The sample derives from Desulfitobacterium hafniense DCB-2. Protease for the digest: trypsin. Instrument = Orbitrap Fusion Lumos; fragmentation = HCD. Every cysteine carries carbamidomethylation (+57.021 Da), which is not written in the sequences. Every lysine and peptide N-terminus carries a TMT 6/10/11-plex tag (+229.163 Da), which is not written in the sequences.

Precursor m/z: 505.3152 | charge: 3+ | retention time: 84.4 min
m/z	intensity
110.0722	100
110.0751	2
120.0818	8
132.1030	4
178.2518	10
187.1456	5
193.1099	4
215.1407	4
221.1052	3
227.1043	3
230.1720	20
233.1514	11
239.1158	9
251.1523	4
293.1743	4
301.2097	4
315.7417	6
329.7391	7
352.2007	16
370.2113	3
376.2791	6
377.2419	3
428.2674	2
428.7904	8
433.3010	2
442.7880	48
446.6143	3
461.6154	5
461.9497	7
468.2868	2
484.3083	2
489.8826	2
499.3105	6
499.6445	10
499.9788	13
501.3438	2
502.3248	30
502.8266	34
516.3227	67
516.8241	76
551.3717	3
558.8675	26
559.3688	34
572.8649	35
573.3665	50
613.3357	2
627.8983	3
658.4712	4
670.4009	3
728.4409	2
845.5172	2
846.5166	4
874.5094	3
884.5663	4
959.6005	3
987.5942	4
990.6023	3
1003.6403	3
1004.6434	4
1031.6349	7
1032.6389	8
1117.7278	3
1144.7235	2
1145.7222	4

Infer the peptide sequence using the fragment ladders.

Precursor m/z 505.3152 at 3+ works out to 1512.924 Da neutral mass.

y fragments, read from the C-terminus, starting with one water and one proton (19.018):
y1 132.1030: +113.0852 = L/I
y2 233.1514: +101.0484 = T
y3 370.2113: +137.0599 = H
Step from the last y ion to MH+: 1143.72 = an open gap

b series, read from the N-terminus, beginning at a proton (1.007):
b1 301.2097: +300.2024 = A with the terminal +229.16
b2 658.4712: +357.2615 = K(+229.16)
b4 884.5663: +226.0951 = a gap consistent with E + P
b5 1031.6349: +147.0686 = F
b6 1144.7235: +113.0886 = L/I
Beyond the last b ion, up to the whole peptide (MH+, less water): 351.20 = an open gap

These steps get as far as AK(226.0951 Da)FLHTL, leaving the gaps open. L = Leu or Ile.

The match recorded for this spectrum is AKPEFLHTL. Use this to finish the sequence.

226.0951: PE, 226.095 by calculation
The whole peptide comes to 1512.907 Da, against 1512.924 measured.

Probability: 99%
Ion assignments: 132.1030 [y1], 233.1514 [y2], 370.2113 [y3], 301.2097 [b1], 658.4712 [b2], 329.7391 [b2++], 884.5663 [b4], 442.7880 [b4++], 1031.6349 [b5], 516.3227 [b5++], 1144.7235 [b6], 572.8649 [b6++], 215.1407 [y2-H2O], 352.2007 [y3-H2O], 1003.6403 [a5], 499.3105 [precursor-H2O+++], 221.1052 [int(HT-H2O)], 227.1043 [int(PE)], 239.1158 [int(HT)], 251.1523 [int(LH)], 110.0722 [Imm-H], 120.0818 [Imm-F], 230.1720 [tag ion], 499.6445 [precursor-H2O+++ 13C], 499.9788 [precursor-H2O+++ 13C2], 516.8241 [b5++ 13C], 1004.6434 [a5 13C], 1032.6389 [b5 13C]